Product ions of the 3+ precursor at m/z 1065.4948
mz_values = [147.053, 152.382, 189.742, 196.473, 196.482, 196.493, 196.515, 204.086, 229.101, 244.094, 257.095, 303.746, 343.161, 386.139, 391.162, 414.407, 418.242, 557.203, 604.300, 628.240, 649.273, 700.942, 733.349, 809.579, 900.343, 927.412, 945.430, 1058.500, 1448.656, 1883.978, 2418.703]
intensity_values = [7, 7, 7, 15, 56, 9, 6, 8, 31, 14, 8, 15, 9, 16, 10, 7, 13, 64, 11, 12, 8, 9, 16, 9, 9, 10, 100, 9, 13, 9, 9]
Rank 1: C(pyrocam)LENGAGDVAFVKDSTVFENLPDEADRDK
Confidence: 0.40
Also possible: anything else - 0.60
Neutral mass: 3193.463 Da
Assignments: y8 945.43 | b5 557.20 | a2 229.10 | b3 386.14 | y6 733.35 | int EN 244.09 | y3 418.24 | y12 1448.66 | b6 628.24 | y5 604.30 | int FEN 391.16 | y8-H2O 927.41 | y9 1058.50 | int AGDV 343.16 | b2 257.10

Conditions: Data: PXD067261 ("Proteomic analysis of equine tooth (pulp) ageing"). The analysed material came from Equus caballus. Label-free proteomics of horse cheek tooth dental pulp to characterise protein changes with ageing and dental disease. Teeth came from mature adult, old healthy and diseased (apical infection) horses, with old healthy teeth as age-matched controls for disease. The sample: material: dental pulp of cheek tooth; extract: guanidine hydrochloride extract. The proteins underwent trypsin digestion. Note that the instrument was Q Exactive HF.